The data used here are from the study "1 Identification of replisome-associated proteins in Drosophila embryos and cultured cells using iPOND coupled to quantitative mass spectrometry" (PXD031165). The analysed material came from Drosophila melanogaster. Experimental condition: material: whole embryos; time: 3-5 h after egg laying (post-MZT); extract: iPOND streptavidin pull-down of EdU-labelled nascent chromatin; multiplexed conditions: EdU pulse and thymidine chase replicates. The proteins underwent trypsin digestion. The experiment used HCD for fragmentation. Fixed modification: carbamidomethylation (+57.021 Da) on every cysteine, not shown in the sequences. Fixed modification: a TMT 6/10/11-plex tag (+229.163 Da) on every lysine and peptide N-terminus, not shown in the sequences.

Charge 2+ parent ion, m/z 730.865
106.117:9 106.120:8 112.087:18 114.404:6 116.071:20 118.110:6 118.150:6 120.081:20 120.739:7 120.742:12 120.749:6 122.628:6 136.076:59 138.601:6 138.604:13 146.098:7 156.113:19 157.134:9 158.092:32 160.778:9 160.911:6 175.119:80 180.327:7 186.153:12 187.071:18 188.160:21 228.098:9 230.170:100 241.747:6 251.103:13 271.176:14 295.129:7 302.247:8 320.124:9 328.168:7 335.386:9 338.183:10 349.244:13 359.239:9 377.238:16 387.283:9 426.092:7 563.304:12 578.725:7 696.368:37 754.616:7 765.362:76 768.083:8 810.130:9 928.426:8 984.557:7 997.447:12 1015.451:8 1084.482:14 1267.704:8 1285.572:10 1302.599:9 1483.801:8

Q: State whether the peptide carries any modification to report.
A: None to report.

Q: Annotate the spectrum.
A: 175.119 (y1 +R) | 359.239 (y3 +AL) | 696.368 (y6 +YSS) | 1084.482 (y10) | 377.238 (b1 +F) | 563.304 (b3 +GE) | 765.362 (b5 +SD) | 928.426 (b6 +Y) | 1015.451 (b7 +S) | 158.092 (y1-NH3) | 271.176 (y2-NH3) | 997.447 (b7-H2O) | 349.244 (a1) | 187.071 (int(GE)) | 251.103 (int(YS)) | 112.087 (imm R-NH3) | 120.081 (imm F) | 136.076 (imm Y) | 230.170 (intact tag)

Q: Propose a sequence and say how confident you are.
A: FGESDYSSALR
Confidence: 99%

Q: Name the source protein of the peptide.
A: Pseudouridylate synthase 7 homolog (Pus7, Q9VSK9), residues 436 to 446.

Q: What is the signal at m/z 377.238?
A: m/z 377.238 is assigned as b1, that is, the first residue (F), charge 1+.

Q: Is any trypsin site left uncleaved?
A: Missed cleavages: none.